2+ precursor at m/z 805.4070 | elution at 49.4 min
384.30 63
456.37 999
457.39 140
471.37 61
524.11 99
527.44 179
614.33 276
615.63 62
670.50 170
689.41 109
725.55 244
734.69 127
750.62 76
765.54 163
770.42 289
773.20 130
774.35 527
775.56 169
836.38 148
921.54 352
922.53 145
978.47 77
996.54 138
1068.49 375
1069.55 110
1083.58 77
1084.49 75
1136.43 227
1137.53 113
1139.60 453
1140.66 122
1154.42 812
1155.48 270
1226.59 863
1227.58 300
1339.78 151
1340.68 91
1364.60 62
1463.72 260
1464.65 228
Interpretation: AAQISAM[+15.9949]FC[+57.0215]SAPLVK
How sure: 0.99
Alternatives: -
Theoretical neutral mass: 1608.8004 Da; Mass error: -0.6 ppm; Observed mass: 1608.799 Da; Order not shown by the fragments: P12-L13
Ion assignments: 456.37 y4, 1226.59 y11, 1154.42 b11, 774.35 y7, 1139.60 y10, 1068.49 y9, 921.54 y8, 1227.58 y11 M+1, 614.33 y6, 1155.48 b11 M+1, 1463.72 b14, 725.55 y13-H2O++, 1464.65 b14 M+1, 1136.43 b11-H2O, 527.44 y5, 670.50 y12++, 1339.78 y12, 836.38 b8, 922.53 y8 M+1, 457.39 y4 M+1, 996.54 b9, 734.69 y13++, 1140.66 y10 M+1, 1069.55 y9 M+1, 689.41 b7, 524.11 b6-H2O, 1340.68 y12 M+1, 978.47 b9-H2O, 1083.58 b10, 384.30 b4, 1364.60 b13, 471.37 b5

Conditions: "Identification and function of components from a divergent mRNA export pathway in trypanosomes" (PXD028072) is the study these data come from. The sample was taken from Trypanosoma cruzi Dm28c. Conditions of this sample: strain: Dm28c; genotype: wild type. Digested with trypsin. What were the spectra measured on? LTQ Orbitrap XL ETD. Low-resolution MS/MS; allow 0.5 m/z on fragment masses.